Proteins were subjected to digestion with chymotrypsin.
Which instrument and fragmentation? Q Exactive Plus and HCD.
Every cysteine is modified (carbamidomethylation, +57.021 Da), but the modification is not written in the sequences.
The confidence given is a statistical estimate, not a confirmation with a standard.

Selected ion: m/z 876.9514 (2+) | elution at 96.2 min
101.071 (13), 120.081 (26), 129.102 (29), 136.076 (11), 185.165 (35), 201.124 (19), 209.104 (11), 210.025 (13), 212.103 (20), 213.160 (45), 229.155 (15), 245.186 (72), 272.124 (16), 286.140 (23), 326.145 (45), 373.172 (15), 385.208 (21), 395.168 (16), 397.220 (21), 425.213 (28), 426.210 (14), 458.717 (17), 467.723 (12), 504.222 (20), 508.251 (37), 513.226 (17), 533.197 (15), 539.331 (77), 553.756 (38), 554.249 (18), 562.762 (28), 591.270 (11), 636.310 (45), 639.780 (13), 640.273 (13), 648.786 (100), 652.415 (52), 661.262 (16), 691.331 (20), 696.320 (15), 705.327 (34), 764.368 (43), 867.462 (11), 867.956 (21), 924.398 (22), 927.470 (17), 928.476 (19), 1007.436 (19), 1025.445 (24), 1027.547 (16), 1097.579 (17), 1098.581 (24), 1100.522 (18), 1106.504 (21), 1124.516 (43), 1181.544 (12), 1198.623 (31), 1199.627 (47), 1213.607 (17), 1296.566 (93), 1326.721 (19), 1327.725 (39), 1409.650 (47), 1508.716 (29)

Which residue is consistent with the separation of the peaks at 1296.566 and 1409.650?
Delta = 113.084; match: leucine or isoleucine (L/I) (residue mass 113.084).

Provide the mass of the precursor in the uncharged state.
The m/z less the proton mass (1.00728), all multiplied by 2, is 1751.888 Da.

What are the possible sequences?
AHDALQQCTVGDIVLL (99%)

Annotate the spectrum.
immonium Q = 101.07, int IV-28 = 185.17, int TV = 201.12, b2 = 209.10, int IV = 213.16, y2 = 245.19, int VGD = 272.12, int GDI = 286.14, int TVGD = 373.17, int VGDI = 385.21, b4 = 395.17, b9-18^2 = 504.22, b5 = 508.25, b9^2 = 513.23, b10-18^2 = 553.76, b10-17^2 = 554.25, b10^2 = 562.76, b11^2 = 591.27, b6 = 636.31, b12-18^2 = 639.78, b12-17^2 = 640.27, b12^2 = 648.79, b13-18^2 = 696.32, b13^2 = 705.33, b7 = 764.37, b8 = 924.40, b9-18 = 1007.44, b9 = 1025.45, b10-18 = 1106.50, b10 = 1124.52, b11 = 1181.54, b12 = 1296.57, b13 = 1409.65, b14 = 1508.72

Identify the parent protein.
Small ribosomal subunit protein uS17m (MRPS17, Q9Y2R5), residues 51 to 66.

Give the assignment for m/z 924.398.
The ion at m/z 924.398 is b8, corresponding to the first 8 residues (AHDALQQC), charge 1+.